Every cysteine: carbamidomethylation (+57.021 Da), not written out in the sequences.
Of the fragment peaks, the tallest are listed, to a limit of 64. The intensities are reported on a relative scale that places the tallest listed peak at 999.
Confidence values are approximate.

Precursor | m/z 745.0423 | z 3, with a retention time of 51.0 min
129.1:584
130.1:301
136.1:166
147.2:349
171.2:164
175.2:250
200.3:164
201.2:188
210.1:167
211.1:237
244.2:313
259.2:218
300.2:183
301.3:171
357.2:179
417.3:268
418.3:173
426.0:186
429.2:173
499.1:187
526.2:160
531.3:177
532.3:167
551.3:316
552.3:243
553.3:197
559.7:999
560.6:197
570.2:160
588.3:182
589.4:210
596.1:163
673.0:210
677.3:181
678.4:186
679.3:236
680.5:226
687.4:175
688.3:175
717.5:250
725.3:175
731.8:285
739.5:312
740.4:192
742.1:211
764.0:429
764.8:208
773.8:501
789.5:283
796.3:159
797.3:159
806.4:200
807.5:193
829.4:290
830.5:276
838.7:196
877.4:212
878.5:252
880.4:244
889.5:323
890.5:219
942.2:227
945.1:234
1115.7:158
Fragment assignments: y1 = 175.2 | y6 = 687.4 | y8 = 889.5 | y10 = 1115.7 | b5 = 688.3 | b10²⁺ = 673.0 | b13²⁺ = 838.7 | b15²⁺ = 945.1 | b13-H2O²⁺ = 829.4 | b8²⁺ or b13³⁺ = 559.7 | b12²⁺ or y13²⁺ = 773.8 | y8+i = 890.5
Ranked matches: {"FRNNRWEDILSDEVNVAR": 0.99}
Precursor error: +0.7 ppm | Matched intensity: 24% | Cleavages seen: 7 of 17 | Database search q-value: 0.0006 | From protein: Cartilage acidic protein 1 (CRTAC1, Q9NQ79) | Residues: 152-169 | Taxon: Homo sapiens | Neutral mass: 2232.105 Da | Residues whose order the peaks leave open: F1-R5, W6-D8, S11-D12, V14-N15, V16-A17

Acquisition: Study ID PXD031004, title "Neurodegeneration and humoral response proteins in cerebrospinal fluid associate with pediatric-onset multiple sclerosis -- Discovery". Source organism: Homo sapiens. Sample conditions: material: cerebrospinal fluid; time: first demyelinating attack. Proteins were subjected to digestion with trypsin. Spectra from Orbitrap Fusion. Fragments were measured at unit resolution, so match them within 0.5 m/z.